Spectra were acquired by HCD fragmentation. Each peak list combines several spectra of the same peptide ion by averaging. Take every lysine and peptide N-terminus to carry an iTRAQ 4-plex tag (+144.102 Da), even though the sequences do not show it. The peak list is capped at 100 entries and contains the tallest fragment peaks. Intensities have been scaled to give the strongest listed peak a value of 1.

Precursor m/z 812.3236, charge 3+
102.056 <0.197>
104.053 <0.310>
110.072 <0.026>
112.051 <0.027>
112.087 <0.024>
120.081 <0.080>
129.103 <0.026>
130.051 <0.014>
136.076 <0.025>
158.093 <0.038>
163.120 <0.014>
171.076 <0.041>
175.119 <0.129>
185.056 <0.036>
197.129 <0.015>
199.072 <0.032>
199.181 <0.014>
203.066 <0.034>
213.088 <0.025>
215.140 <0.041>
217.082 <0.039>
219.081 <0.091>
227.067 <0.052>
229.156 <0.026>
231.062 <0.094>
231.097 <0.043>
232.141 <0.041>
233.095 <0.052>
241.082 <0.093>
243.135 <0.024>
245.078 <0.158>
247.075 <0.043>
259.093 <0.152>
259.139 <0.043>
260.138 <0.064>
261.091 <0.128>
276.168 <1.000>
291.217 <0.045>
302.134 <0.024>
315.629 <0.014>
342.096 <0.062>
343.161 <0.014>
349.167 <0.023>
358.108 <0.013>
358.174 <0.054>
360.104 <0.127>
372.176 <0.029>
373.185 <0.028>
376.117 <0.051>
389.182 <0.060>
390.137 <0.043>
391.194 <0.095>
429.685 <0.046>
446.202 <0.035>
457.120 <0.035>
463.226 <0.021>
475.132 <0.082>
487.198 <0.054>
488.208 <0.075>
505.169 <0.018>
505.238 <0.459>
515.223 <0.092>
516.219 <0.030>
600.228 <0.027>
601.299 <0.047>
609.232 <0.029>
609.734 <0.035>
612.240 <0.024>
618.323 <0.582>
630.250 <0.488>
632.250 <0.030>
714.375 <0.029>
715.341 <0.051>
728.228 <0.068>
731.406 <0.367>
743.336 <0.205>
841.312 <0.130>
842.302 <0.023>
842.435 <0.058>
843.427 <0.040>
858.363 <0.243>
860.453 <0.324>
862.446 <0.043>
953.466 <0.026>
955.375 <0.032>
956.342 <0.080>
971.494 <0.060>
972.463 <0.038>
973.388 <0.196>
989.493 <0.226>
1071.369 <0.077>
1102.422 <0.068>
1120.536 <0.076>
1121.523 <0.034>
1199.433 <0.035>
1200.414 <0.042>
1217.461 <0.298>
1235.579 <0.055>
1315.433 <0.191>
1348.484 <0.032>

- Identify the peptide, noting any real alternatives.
  DEGS(ph)DIDDEDMEELLNDTR
ID confidence: almost certain
Could also be: none

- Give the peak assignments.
  y2 276.168 | y5 618.323 | b5-H3PO4 630.250 | y4 505.238 | y6 731.406 | y7 860.453 | imm. M 104.053 | b10-H3PO4 1217.461 | b7-H3PO4 858.363 | y8 989.493 | b6-H3PO4 743.336 | imm. E 102.056 | b8-H3PO4 973.388 | b10 1315.433 | int. DE 245.078 | int. EE 259.093 | b6 841.312 | y1 175.119 | int. ME 261.091 | int. DDE 360.104 | y3 391.194 | int. DD 231.062 | int. EE-H2O 241.082 | b4-H3PO4 515.223 | int. DM-CO 219.081 | int. DDED 475.132 | b7 956.342 | b8 1071.369 | y9 1120.536 | y4-NH3 488.208 | b9-H3PO4 1102.422 | b5 728.228 | b1 260.138 | int. DDE-H2O 342.096 | b2 389.182 | y8-H2O 971.494 | y7-H2O 842.435 | int. ME-CO 233.095 | int. DE-H2O 227.067 | int. EDM 376.117 | y5-NH3 601.299 | y2-NH3 259.139 | int. DM 247.075 | int. EE-CO 231.097 | int. MEE 390.137 | b9 1200.414 | int. EL-CO 215.140 | a1 232.141 | y7-NH3 843.427 | int. DT 217.082 | y8-NH3 972.463 | y1-NH3 158.093 | b3 446.202 | y9 M+1 1121.523 | int. DD-CO 203.066 | int. DT-H2O 199.072 | b4-H3PO4 M+1 516.219 | y6-NH3 714.375 | int. EEL 372.176 | y3-H2O 373.185 | imm. R-NH3 112.087 | int. EL 243.135 | b6 M+1 842.302 | int. EDME 505.169 | int. LND 343.161 | int. EDM-H2O 358.108

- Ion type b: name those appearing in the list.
  b1, b2, b3, b5, b6, b7, b8, b9 and b10.

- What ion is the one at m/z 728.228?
  The m/z 728.228 peak is b5, meaning the first 5 residues (DEGSD), charge 1+.